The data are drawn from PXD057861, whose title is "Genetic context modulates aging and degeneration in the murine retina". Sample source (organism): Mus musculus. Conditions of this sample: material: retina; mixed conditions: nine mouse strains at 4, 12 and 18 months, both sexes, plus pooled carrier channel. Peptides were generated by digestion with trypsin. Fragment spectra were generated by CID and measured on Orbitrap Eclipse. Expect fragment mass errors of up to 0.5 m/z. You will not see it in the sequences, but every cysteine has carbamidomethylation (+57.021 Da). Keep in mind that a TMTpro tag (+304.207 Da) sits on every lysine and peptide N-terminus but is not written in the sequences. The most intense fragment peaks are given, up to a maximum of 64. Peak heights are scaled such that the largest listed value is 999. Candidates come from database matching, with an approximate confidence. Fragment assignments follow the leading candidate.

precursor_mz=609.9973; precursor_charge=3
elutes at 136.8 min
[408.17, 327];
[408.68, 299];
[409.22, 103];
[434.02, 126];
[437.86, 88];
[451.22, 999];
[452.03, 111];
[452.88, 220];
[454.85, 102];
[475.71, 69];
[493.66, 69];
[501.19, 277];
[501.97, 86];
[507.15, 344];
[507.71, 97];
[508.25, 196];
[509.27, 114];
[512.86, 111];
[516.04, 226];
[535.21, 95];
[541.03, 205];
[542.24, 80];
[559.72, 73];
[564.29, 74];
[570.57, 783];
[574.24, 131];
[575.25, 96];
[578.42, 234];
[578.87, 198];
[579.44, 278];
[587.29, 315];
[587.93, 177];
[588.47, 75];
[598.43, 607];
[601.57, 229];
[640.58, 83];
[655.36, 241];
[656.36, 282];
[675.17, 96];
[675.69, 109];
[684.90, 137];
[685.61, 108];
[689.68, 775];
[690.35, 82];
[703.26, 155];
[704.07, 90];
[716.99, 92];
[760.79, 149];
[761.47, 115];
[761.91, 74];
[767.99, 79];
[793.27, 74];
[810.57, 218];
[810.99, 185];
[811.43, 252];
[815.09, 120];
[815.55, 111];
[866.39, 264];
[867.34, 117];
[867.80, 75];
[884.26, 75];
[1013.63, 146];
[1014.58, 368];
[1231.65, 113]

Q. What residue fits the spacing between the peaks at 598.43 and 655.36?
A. Spacing 56.93 -> glycine (G), residue mass 57.02.

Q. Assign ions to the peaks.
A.
| m/z | ion |
|---|---|
| 451.22 | y1 +K |
| 598.43 | y2 +F |
| 655.36 | y3 +G |
| 815.55 | y4 +C |
| 408.17 | y4^2 |
| 866.39 | b4 |
| 434.02 | b4^2 |
| 1013.63 | b5 +F |
| 507.15 | b5^2 |
| 587.29 | b6^2 +C |
| 689.68 | b8^2 +GF |
| 578.42 | b6-18^2 |
| 452.03 | y1+i |
| 867.34 | b4+i |

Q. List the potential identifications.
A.
#1 FIDWFCGFK (prob. 99%)

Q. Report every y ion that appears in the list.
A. y1, y2, y3 and y4.

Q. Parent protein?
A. Sodium/myo-inositol cotransporter (Slc5a3, Q9JKZ2), residues 657 to 665.

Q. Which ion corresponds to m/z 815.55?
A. At m/z 815.55 the ion is y4, which denotes the last 4 residues (CGFK), charge 1+.